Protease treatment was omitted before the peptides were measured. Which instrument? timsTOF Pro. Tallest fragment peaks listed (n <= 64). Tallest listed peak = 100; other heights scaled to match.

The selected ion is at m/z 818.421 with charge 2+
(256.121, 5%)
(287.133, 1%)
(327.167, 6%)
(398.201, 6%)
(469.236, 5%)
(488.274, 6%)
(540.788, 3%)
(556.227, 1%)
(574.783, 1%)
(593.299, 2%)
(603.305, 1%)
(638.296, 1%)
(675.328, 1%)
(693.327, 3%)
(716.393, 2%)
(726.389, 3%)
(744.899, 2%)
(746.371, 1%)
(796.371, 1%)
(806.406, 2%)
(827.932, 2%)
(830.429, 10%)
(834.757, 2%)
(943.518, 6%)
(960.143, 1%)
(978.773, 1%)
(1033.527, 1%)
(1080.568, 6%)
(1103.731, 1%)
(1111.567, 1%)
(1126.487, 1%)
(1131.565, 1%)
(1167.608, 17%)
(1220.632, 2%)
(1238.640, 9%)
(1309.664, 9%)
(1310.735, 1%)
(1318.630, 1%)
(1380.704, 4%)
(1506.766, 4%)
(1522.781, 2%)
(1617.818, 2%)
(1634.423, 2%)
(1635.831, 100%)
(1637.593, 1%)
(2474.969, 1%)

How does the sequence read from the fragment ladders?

With a charge of 2+, the precursor at m/z 818.421 amounts to 1634.827 Da as a neutral molecule.

In the y series, reading runs from the C-terminus and begins at water plus a proton (19.018):
y(n) 488.274: +469.256 = unidentified residues
y(n) 603.305: +115.031 = D
y(n) 716.393: +113.088 = L/I
y(n) 830.429: +114.036 = N
y(n) 943.518: +113.089 = L/I
y(n) 1080.568: +137.050 = H
y(n) 1167.608: +87.040 = S
y(n) 1238.640: +71.032 = A
y(n) 1309.664: +71.024 = A
y(n) 1380.704: +71.040 = A
y(n) 1522.781: +142.077 = a mass that would fit A + A
How far from the last y ion to MH+? 113.05 = A with the terminal +42.01

With a proton (1.007) as the starting point, the b ladder from the N-terminus reads:
b(n) 327.167: +326.160 = unidentified residues
b(n) 398.201: +71.034 = A
b(n) 469.236: +71.035 = A
b(n) 693.327: +224.091 = a gap (could be H + S, in either order)
b(n) 806.406: +113.079 = L/I
b(n) 1033.527: +227.121 = a gap (could be A + R, or L/I + N, or Q + V, in either order)

Partial sequence: [Acetyl]-A[gap 142.077]AAASHLNLD[gap 469.256]. L = Leu or Ile.

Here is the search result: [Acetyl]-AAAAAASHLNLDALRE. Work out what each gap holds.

Gap 142.077 -> AA (142.074)
Gap 469.256 -> ALRE (469.265)
The peptide's calculated mass is 1634.838 Da.

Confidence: very high
Assigned peaks:
- y2-NH3, 287.133
- b4, 327.167
- b5, 398.201
- b6, 469.236
- y4, 488.274
- y9 2+, 540.788
- b12 2+, 574.783
- y5, 603.305
- b8-H2O, 675.328
- b8, 693.327
- y6, 716.393
- y14 2+, 726.389
- b15 2+, 744.899
- b9, 806.406
- y7, 830.429
- y8, 943.518
- b11, 1033.527
- y9, 1080.568
- y10, 1167.608
- y11-H2O, 1220.632
- y11, 1238.640
- y12, 1309.664
- y13, 1380.704
- y15, 1522.781
- precursor, 1635.831